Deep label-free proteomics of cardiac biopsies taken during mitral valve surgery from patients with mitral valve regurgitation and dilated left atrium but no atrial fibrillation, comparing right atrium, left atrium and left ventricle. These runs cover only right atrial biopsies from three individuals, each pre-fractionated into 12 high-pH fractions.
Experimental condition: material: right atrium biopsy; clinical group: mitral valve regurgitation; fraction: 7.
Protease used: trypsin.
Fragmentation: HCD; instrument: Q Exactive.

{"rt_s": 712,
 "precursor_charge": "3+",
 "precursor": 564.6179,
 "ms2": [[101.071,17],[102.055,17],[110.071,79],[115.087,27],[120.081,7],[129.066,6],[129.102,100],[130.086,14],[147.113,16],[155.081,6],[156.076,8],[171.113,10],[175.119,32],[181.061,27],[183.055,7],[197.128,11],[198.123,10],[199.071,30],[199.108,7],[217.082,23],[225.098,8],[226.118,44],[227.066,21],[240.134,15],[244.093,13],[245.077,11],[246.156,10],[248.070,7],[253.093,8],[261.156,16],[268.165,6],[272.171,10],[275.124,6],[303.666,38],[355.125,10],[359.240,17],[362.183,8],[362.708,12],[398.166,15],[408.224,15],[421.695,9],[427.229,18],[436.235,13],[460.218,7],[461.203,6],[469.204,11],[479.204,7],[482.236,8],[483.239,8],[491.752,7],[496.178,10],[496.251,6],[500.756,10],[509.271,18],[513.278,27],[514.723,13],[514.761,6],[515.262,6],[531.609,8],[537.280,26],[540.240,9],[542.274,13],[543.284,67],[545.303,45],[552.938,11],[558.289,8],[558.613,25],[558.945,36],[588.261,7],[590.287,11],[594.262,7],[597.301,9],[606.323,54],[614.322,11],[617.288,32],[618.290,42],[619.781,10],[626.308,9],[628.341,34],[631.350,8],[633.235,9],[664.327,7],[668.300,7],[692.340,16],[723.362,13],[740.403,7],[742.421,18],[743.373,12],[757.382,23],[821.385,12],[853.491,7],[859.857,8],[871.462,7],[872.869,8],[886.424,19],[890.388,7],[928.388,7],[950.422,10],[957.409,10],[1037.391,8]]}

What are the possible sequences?
QLRDTKEEM[+15.9949]GELAR
Chance of being right: 0.99

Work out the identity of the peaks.
mz,ion
101.07,a(1)+
102.06,imm E
175.12,y(1)+
246.16,y(2)+
359.24,y(3)+
362.71,b(6)-H2O++
427.23,b(7)-H2O++
436.24,b(7)++
491.75,b(8)-H2O++
496.25,b(4)-NH3+
500.76,b(8)++
513.28,b(4)+
543.28,precursor-CH4SO+++
545.30,y(5)+
558.29,y(10)-CH4SO++
558.61,precursor-H2O+++
558.95,precursor-NH3+++
590.29,y(10)++
597.30,b(5)-NH3+
614.32,b(5)+
628.34,y(6)-CH4SO+
692.34,y(6)+
742.42,b(6)+
757.38,y(7)-CH4SO+
821.39,y(7)+
871.46,b(7)+
886.42,y(8)-CH4SO+
950.42,y(8)+

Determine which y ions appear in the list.
y1, y2, y3, y5, y6, y7, y8 and y10.

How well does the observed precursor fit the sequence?
Against the calculated m/z of 564.6176, the error is +0.6 ppm.

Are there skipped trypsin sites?
Count: 2. Location: after R3 and K6.

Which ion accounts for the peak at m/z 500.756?
The ion observed at m/z 500.756 is b(8)++. It represents the first 8 residues (QLRDTKEE), charge 2+.